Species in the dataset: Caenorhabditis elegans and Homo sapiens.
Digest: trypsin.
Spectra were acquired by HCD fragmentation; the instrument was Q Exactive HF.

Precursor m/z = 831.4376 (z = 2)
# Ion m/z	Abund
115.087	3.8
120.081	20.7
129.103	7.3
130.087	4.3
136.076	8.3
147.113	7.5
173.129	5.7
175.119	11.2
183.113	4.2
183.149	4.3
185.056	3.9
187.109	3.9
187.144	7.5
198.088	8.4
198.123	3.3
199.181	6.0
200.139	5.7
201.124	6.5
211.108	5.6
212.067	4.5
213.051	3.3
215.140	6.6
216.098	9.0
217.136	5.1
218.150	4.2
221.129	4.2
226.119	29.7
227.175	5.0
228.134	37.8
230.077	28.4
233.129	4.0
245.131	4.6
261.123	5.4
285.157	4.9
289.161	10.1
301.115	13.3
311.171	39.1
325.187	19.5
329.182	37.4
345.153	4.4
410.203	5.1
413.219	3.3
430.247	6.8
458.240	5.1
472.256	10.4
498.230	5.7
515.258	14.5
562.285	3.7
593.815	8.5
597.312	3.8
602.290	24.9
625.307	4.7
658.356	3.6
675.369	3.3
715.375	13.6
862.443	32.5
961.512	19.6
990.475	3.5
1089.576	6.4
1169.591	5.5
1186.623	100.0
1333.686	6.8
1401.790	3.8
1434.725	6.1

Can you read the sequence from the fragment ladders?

The precursor has m/z 831.4376 and charge 2+, which gives a neutral mass of 1660.861 Da.

y series, read from the C-terminus, starting from water plus a proton (19.018):
y1 175.119: +156.101 = R
y2 289.161: +114.042 = N
y4 515.258: +226.097 = a gap consistent with E + P
y5 602.290: +87.032 = S
y6 715.375: +113.085 = L/I
y7 862.443: +147.068 = F
y8 961.512: +99.069 = V
y9 1089.576: +128.064 = Q
y10 1186.623: +97.047 = P
y11 1333.686: +147.063 = F
Whole peptide (MH+) minus the last y ion: 328.18 = residues left unassigned

b ladder, starting at 1.007 for a proton, read from the N-terminus:
b2 228.134: +227.127 = a gap consistent with A + R, or L/I + N, or Q + V
b3 329.182: +101.048 = T

Partial sequence: [227.127 Da]TFPQVFLS[226.097 Da]NR. Read L as L or I.

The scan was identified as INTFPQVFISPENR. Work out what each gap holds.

227.127 = IN (calculated 227.127)
226.097 = PE (calculated 226.095)
Calculated mass 1660.857 Da; observed 1660.861 Da.

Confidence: secure
Assigned peaks: 120.081 Imm-F, 173.129 int(IS-28), 175.119 y1, 183.113 int(IS-18), 198.088 int(NT-18), 198.123 int(PQ-28), 200.139 a2, 201.124 int(IS), 211.108 b2-17, 216.098 int(NT), 226.119 int(PQ), 228.134 b2, 245.131 int(FP), 289.161 y2, 311.171 b3-18, 325.187 int(PQV), 329.182 b3, 458.240 b4-18, 472.256 y8-18(2+), 498.230 y4-17, 515.258 y4, 593.815 y10(2+), 602.290 y5, 715.375 y6, 862.443 y7, 961.512 y8, 1089.576 y9, 1169.591 y10-17, 1186.623 y10, 1333.686 y11